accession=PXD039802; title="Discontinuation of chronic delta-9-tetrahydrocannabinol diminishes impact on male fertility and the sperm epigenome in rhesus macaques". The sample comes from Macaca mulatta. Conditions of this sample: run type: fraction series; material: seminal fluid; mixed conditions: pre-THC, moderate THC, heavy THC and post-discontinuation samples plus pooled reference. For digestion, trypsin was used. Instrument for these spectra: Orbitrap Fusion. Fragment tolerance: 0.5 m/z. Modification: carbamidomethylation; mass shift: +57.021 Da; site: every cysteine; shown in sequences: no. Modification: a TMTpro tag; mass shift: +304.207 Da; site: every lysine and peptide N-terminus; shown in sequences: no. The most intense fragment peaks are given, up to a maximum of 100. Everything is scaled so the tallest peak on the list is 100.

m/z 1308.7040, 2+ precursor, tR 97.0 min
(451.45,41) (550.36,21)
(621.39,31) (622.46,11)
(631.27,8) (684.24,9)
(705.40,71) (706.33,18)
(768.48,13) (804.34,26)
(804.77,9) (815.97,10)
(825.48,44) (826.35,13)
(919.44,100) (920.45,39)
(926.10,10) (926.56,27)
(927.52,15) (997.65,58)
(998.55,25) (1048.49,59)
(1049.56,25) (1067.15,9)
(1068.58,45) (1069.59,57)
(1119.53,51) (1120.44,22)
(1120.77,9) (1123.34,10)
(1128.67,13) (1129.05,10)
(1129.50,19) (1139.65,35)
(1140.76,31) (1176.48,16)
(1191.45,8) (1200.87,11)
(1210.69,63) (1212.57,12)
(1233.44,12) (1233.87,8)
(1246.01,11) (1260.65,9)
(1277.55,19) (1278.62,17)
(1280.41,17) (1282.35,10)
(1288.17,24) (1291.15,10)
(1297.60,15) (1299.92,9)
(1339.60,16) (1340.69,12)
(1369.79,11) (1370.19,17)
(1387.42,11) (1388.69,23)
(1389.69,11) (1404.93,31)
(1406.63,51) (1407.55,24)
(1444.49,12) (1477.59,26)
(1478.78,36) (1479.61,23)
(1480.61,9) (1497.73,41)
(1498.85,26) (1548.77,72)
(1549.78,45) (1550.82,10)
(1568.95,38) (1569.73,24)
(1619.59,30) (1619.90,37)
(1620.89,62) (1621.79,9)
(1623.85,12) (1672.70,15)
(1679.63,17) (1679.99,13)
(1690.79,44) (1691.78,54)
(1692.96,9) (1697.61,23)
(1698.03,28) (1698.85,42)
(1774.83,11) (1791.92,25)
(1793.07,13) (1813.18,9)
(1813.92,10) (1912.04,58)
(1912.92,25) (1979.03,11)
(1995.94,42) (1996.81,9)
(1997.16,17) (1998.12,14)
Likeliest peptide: ATLDVDEAGTEAAAATGFAVK (prob. 0.99)
Monoisotopic mass: 2615.3940 Da; Precursor mass error: -0.2 ppm; Explained intensity: 66%; Cleavages seen: 17 of 20; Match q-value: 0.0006; Stretches of unproven order: A1-D4
Matched peaks:
451.45  y1
550.36  y2
621.39  y3
768.48  y4
825.48  y5
926.56  y6
997.65  y7
1068.58  y8
1139.65  y9
1210.69  y10
1339.60  y11
1497.73  y13
1568.95  y14
1912.04  y17
705.40  b4
804.34  b5
919.44  b6
1048.49  b7
1119.53  b8
1176.48  b9
1277.55  b10
1406.63  b11
1477.59  b12
1548.77  b13
1619.90  b14
1690.79  b15
1791.92  b16
1995.94  b18
1388.69  b11-H2O
1299.92  prec-H2O^2
622.46  y3 iso1
706.33  b4 iso1
826.35  y5 iso1
920.45  b6 iso1
927.52  y6 iso1
998.55  y7 iso1
1049.56  b7 iso1
1120.44  b8 iso1
1140.76  y9 iso1
1278.62  b10 iso1
1340.69  y11 iso1
1389.69  b11-H2O iso1
1407.55  b11 iso1
1498.85  y13 iso1
1549.78  b13 iso1
1691.78  b15 iso1
1793.07  b16 iso1
1912.92  y17 iso1
1996.81  b18 iso1